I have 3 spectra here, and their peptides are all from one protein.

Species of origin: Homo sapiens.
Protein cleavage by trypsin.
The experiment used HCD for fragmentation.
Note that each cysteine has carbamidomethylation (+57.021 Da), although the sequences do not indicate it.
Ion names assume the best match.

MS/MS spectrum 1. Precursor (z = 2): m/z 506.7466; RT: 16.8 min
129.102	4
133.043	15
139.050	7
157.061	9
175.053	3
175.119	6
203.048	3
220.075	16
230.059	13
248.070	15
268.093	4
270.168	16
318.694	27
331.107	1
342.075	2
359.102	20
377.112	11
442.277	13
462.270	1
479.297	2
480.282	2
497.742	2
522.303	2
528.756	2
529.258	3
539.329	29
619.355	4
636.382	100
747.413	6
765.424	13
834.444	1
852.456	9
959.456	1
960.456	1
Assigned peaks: 133.043 [a1], 175.119 [y1], 220.075 [a2], 230.059 [b2-H2O], 248.070 [b2], 270.168 [y5++], 318.694 [y6++], 359.102 [b3-H2O], 377.112 [b3], 442.277 [y4], 462.270 [PPPVA internal], 497.742 [p-H2O++], 522.303 [y5-NH3], 539.329 [y5], 619.355 [y6-NH3], 636.382 [y6], 747.413 [y7-H2O], 765.424 [y7], 834.444 [y8-H2O], 852.456 [y8]
Leading candidate: CSEPPPVAR
Confidence in the match: firm

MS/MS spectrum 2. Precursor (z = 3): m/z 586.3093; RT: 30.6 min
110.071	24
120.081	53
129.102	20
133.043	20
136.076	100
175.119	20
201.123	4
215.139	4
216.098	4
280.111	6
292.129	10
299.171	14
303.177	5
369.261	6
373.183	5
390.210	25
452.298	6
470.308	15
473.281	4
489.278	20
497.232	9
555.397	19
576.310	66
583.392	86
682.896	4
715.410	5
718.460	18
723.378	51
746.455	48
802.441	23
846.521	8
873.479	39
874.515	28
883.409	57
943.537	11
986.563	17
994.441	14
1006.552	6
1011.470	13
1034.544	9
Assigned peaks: 120.081 [b2-NH3++], 133.043 [imm C(cam)], 136.076 [imm Y], 175.119 [y1], 215.139 [IT internal], 216.098 [SQ internal], 292.129 [YQ internal], 303.177 [y2], 369.261 [b3], 373.183 [y3-NH3], 390.210 [y3], 452.298 [b4-H2O], 470.308 [b4], 489.278 [y4], 497.232 [y8-H2O++], 555.397 [a5], 576.310 [y5], 583.392 [b5], 718.460 [a6], 723.378 [y6], 746.455 [b6], 846.521 [a7], 874.515 [b7], 883.409 [y7], 994.441 [y8-NH3], 1006.552 [a8], 1011.470 [y8], 1034.544 [b8]
Leading candidate: RVITLYQCFSVSQR
Confidence in the match: firm

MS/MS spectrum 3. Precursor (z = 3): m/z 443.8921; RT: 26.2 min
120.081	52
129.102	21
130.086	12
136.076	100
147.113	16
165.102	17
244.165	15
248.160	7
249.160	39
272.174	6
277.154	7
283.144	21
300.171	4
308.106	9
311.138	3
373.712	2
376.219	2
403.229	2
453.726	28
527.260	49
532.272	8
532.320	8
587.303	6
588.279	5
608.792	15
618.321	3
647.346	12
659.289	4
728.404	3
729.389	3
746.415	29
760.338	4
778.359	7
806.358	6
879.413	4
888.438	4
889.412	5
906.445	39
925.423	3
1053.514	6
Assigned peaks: 120.081 [imm F], 129.102 [y1-H2O], 130.086 [y1-NH3], 136.076 [imm Y], 147.113 [y1], 248.160 [y2], 249.160 [a2], 277.154 [b2], 283.144 [YF-CO internal], 308.106 [FC internal], 311.138 [YF internal], 373.712 [y7++], 376.219 [y4], 453.726 [y8++], 527.260 [y9++], 532.320 [y5], 608.792 [y10++], 647.346 [y6], 728.404 [y7-H2O], 729.389 [y7-NH3], 746.415 [y7], 888.438 [y8-H2O], 889.412 [y8-NH3], 906.445 [y8], 1053.514 [y9]
Leading candidate: LYFCVDRGATK
Confidence in the match: firm

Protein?
Insulin receptor substrate 4 (IRS4, O14654).

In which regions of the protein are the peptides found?
RVITLYQCFSVSQR (146-159), LYFCVDRGATK (655-665), CSEPPPVAR (1065-1073).

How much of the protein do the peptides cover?
Coverage by residue: 34 of 1257 (3%).